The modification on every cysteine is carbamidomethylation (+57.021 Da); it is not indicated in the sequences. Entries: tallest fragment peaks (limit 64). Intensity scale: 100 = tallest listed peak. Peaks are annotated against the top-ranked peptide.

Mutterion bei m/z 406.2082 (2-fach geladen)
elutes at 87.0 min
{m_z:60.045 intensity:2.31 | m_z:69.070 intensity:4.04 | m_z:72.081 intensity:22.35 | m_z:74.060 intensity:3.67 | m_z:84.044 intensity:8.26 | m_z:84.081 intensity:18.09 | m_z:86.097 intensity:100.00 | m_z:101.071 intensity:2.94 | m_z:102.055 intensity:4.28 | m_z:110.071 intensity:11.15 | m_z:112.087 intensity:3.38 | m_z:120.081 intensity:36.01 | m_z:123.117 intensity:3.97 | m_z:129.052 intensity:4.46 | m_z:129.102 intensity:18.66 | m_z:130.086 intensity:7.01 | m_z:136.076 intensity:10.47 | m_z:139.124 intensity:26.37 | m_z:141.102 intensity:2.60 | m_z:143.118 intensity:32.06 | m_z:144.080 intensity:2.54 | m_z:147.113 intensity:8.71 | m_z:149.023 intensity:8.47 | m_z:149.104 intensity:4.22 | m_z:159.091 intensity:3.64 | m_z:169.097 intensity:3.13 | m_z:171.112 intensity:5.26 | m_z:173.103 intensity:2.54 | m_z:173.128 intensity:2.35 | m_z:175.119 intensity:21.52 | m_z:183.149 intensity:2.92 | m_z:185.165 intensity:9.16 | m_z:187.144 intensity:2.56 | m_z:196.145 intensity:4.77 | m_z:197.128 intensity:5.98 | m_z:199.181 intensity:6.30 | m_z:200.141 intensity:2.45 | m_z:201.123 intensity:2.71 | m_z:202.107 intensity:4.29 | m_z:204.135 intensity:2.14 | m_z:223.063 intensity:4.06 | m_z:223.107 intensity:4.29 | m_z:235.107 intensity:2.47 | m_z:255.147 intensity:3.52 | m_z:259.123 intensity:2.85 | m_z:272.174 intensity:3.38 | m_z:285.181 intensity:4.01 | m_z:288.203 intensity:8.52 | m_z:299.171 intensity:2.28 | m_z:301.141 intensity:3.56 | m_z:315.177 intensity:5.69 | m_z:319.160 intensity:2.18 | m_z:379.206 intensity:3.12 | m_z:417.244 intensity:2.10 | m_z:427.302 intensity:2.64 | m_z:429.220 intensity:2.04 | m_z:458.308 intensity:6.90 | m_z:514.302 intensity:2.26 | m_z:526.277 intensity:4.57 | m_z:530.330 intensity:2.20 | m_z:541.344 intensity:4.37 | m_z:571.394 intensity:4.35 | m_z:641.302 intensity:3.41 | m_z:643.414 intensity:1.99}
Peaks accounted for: 86.10 (immonium L/I), 120.08 (immonium F), 143.12 (a2), 175.12 (y1), 171.11 (b2), 526.28 (y4), 641.30 (y5), 112.09 (immonium R-NH3), 379.21 (y3)
Match: GIDFFGR
Probability correct: 0.95
PTMs: none; Calculated mass: 810.4024 Da; Cleavages seen: 4 of 6; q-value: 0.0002; Measured neutral mass: 810.402 Da

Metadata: The sample was prepared from Schistosoma mansoni. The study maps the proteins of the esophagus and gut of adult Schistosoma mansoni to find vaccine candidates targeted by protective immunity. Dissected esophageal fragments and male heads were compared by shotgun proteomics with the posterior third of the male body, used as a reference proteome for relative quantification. Sample details: material: male head; time: adult, 45 days after mouse infection; sex: male. Protease for the digest: trypsin.